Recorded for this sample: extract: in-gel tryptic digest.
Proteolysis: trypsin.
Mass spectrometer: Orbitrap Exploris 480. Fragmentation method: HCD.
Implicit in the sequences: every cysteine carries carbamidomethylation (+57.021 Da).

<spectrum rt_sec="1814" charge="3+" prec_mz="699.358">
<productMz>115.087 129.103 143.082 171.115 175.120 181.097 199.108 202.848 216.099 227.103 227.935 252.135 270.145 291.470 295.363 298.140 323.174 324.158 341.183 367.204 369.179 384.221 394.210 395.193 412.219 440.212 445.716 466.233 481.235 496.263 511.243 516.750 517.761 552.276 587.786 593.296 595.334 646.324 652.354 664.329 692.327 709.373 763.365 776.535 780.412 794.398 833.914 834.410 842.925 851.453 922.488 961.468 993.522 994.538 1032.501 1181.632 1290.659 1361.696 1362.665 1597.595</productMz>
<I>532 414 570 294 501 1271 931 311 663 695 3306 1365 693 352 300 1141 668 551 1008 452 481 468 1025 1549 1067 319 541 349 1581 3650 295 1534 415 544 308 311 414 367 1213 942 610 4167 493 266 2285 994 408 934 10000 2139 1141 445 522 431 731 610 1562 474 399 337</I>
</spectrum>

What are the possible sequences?
AAPTAPPEAPEAAAAAGGVPSHR
Certainty: 99%

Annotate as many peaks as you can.
115.087 [a2] | 143.082 [b2] | 171.115 [int. PT-CO] | 175.120 [y1] | 181.097 [int. PT-H2O] | 199.108 [int. PT] | 227.103 [int. PE] | 252.135 [int. APT-H2O] | 270.145 [int. APT] | 298.140 [int. PEA] | 323.174 [b4-H2O] | 324.158 [int. PPE] | 341.183 [b4] | 369.179 [int. APEA] | 394.210 [b5-H2O] | 395.193 [int. APPE] | 412.219 [b5] | 440.212 [int. PEAAA] | 496.263 [y4] | 593.296 [int. PTAPPE] | 595.334 [y5] | 652.354 [y6] | 709.373 [y7] | 780.412 [y8] | 794.398 [y17^2+] | 833.914 [y18-H2O^2+] | 842.925 [y18^2+] | 851.453 [y9] | 922.488 [y10] | 961.468 [b22^2+] | 993.522 [y11] | 1032.501 [b11] | 1290.659 [y14] | 1361.696 [y15]

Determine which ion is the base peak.
Peak at m/z 842.925, assigned y18^2+: the last 18 residues (PPEAPEAAAAAGGVPSHR), charge 2+.